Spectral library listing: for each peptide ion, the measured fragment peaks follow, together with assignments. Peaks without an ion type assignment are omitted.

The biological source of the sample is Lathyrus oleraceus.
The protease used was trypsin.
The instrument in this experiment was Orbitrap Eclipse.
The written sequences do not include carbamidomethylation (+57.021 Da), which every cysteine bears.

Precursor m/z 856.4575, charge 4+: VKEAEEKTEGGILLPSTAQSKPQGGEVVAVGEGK
964.004  100 [y20^2+ M+1], 963.503  59 [y20^2+], 1226.641  24 [y13], 643.006  20 [y20^3+ M+1], 129.102  18 [y1-H2O], 693.374  17 [b13^2+ M+1], 692.872  15 [b13^2+], 642.672  14 [y20^3+],
1020.546  13 [y21^2+ M+1], 390.199  12 [y4], 636.331  12 [b12^2+], 915.477  12 [b8], 1498.820  10 [b14 M+1], 749.915  9 [b14^2+ M+1], 749.414  9 [b14^2+], 1497.819  8 [b14],
1271.653  8 [b12], 560.306  8 [y6], 1385.738  7 [b13 M+1], 1020.044  7 [y21^2+], 1384.734  7 [b13], 954.997  6 [y20-NH3^2+], 204.134  6 [y2], 489.268  6 [y5],
914.979  6 [y19^2+], 871.460  6 [y18^2+], 228.171  5 [b2], 821.436  5 [y17^2+ M+1], 613.825  5 [y13^2+], 686.341  5 [b6], 659.373  4 [y7], 357.177  4 [EGGI internal],
684.363  4 [b13-NH3^2+], 1158.571  4 [b11], 557.295  4 [b5], 1001.530  4 [y11], 954.501  4 [y20-H2O^2+], 683.867  4 [b13-H2O^2+], 485.237  4 [PSTAQ internal], 680.699  4 [y21^3+ M+1],
785.418  4 [y16^2+], 820.938  3 [y17^2+], 627.326  3 [b12-H2O^2+], 579.787  3 [b11^2+], 286.140  3 [PST internal], 268.130  3 [PST-H2O internal], 814.434  3 [b7], 1536.805  3 [b31-H2O^2+],
1076.586  3 [y22^2+], 776.904  3 [y16-NH3^2+], 1441.762  3 [y15], 721.888  2 [y15^2+ M+1], 572.270  2 [PSTAQS internal], 740.906  2 [b14-NH3^2+], 680.368  2 [y21^3+], 357.216  2 [b3],
721.384  2 [y15^2+], 216.134  2 [SK internal], 185.092  2 [PS internal], 1253.641  2 [b12-H2O], 862.447  2 [y18-H2O^2+], 758.445  2 [y8], 458.227  2 [KEAE internal], 1026.508  2 [b9-H2O],
1129.582  2 [y12]
Confidence: 99%

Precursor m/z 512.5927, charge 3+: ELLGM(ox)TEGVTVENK
590.316  100 [y5], 129.102  65 [y1-H2O], 746.407  59 [y7], 261.156  48 [y2], 372.189  45 [y3-H2O], 390.199  43 [y3], 215.139  38 [a2], 489.268  34 [y4],
395.230  20 [b4-H2O], 338.208  20 [b3-H2O], 102.055  18 [a1], 147.113  17 [y1], 542.264  16 [b5-H2O], 244.130  14 [y2-NH3], 130.086  13 [y1-NH3], 288.103  13 [GM(ox)T-H2O internal],
240.134  12 [GVT-H2O internal], 258.146  12 [GVT internal], 643.312  11 [b6-H2O], 875.450  10 [y8], 829.385  10 [b8-H2O], 689.387  9 [y6], 295.661  9 [y5^2+], 306.112  8 [GM(ox)T internal],
243.135  8 [b2], 318.149  8 [LGM(ox) internal], 958.487  8 [y9-H2O], 661.322  7 [b6], 976.494  7 [y9], 225.125  6 [b2-H2O], 560.279  6 [b5]
Confidence: 99%

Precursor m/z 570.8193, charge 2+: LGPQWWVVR
745.415  100 [y5], 485.767  77 [y7^2+], 559.336  52 [y4], 873.475  31 [y6], 226.118  30 [PQ internal], 86.095  23 [L/I immonium], 175.118  20 [y1], 1027.551  18 [y8],
373.256  18 [y3], 477.253  17 [y7-NH3^2+], 970.529  17 [y7], 856.452  15 [y6-NH3], 514.277  12 [y8^2+], 274.187  11 [y2], 143.117  10 [a2], 84.044  8 [Q-NH3 immonium],
283.139  7 [GPQ internal], 101.070  6 [Q immonium], 198.123  6 [PQ-CO internal], 127.085  5 [GP-CO internal], 155.081  5 [GP internal], 412.198  5 [PQW internal], 159.091  5 [W immonium], 554.311  5 [a5],
469.218  4 [GPQW internal], 396.225  4 [b4], 171.112  4 [b2], 582.304  3 [b5], 437.241  2 [y6^2+]
Confidence: 99%

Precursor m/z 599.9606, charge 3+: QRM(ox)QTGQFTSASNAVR
704.370  100 [y7], 805.417  78 [y8], 617.337  47 [y6], 546.300  42 [y5], 952.485  38 [y9], 120.080  38 [F immonium], 846.390  33 [b7], 718.331  21 [b6],
782.391  16 [b7-CH4SO], 175.119  14 [y1], 414.694  10 [b7-H2O^2+], 560.261  10 [b4], 359.672  9 [b6^2+], 829.365  9 [b7-NH3], 661.309  9 [b5], 459.267  9 [y4],
415.189  9 [b7-NH3^2+], 423.698  8 [b7^2+], 654.333  8 [b6-CH4SO], 350.664  8 [b6-H2O^2+], 993.459  8 [b8], 934.473  7 [y9-H2O], 644.284  7 [b5-NH3], 186.088  6 [GQ internal],
231.113  6 [FT-H2O internal], 701.309  6 [b6-NH3], 929.456  6 [b8-CH4SO], 818.393  5 [a7], 686.358  5 [y7-H2O], 221.128  5 [FT-CO internal], 787.409  5 [y8-H2O], 249.123  5 [FT internal],
268.139  5 [b2-NH3], 497.733  5 [b8^2+ M+1], 497.235  5 [b8^2+], 488.229  5 [b8-H2O^2+], 488.723  4 [b8-NH3^2+], 543.238  4 [b4-NH3], 532.265  4 [y10-NH3^2+], 285.166  4 [b2],
432.204  4 [b3], 331.158  4 [b5^2+], 965.463  4 [a8], 322.646  4 [b5-NH3^2+], 1080.538  4 [y10], 1137.556  3 [y11], 131.081  3 [TG-CO internal], 582.273  3 [b10-H2O^2+],
597.309  3 [b5-CH4SO], 345.226  3 [y3], 274.187  3 [y2], 273.120  3 [ASN internal], 159.076  3 [TG internal], 539.243  3 [b9-NH3^2+], 442.238  3 [y4-NH3], 531.772  3 [y10-H2O^2+],
538.753  3 [b9-H2O^2+], 496.264  3 [b4-CH4SO], 828.377  3 [b7-H2O], 976.431  3 [b8-NH3]
Confidence: 99%